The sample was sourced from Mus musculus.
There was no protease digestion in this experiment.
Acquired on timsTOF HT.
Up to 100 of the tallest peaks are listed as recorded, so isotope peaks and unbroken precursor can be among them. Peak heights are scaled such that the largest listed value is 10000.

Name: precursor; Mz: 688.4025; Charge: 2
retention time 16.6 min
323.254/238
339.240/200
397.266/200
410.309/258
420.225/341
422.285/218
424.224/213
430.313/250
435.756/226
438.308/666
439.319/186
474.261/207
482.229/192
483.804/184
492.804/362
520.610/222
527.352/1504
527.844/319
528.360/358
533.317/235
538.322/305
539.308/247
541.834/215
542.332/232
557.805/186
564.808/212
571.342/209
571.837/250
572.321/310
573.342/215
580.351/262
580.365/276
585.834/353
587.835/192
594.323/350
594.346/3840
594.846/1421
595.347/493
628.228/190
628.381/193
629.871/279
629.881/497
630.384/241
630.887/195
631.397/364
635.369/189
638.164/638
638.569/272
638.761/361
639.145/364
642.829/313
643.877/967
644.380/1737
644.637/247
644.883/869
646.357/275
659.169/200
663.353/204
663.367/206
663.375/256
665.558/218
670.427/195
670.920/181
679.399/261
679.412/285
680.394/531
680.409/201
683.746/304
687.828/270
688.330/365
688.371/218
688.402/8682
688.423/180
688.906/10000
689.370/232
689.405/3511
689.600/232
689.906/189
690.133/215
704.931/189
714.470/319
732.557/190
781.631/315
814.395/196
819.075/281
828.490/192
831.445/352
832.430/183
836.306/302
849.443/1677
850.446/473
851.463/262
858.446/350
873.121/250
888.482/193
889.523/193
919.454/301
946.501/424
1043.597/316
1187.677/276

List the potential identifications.
GFKSKDSVPKLVA
Chance of being right: 0.99

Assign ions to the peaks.
527.352 [y(5)], 828.490 [y(8) +DSV], 1043.597 [y(10) +SK], 420.225 [b(4)], 663.353 [b(6) +KD], 849.443 [b(8) +SV], 946.501 [b(9) +P], 1187.677 [b(11) +KL], 594.346 [b(11)^2+], 643.877 [b(12)^2+ +V], 831.445 [b(8)-H2O], 832.430 [b(8)-NH3], 585.834 [b(11)-NH3^2+], 635.369 [b(12)-NH3^2+], 679.399 [p-H2O^2+], 688.402 [p^2+], 339.240 [internal PKL], 438.308 [internal VPKL], 528.360 [y(5) M+1], 594.846 [b(11)^2+ M+1], 595.347 [b(11)^2+ M+2], 688.906 [p^2+ M+1], 689.405 [p^2+ M+2], 689.906 [p^2+ M+3], 850.446 [b(8) M+1]

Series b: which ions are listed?
b4, b6, b8, b9, b11 and b12.

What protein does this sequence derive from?
Alcohol dehydrogenase 1 (Adh1, P00329), residues 322 to 334.

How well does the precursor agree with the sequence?
Taking 688.4008 as the calculated m/z, the error equals +2.4 ppm.

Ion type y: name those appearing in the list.
y5, y8 and y10.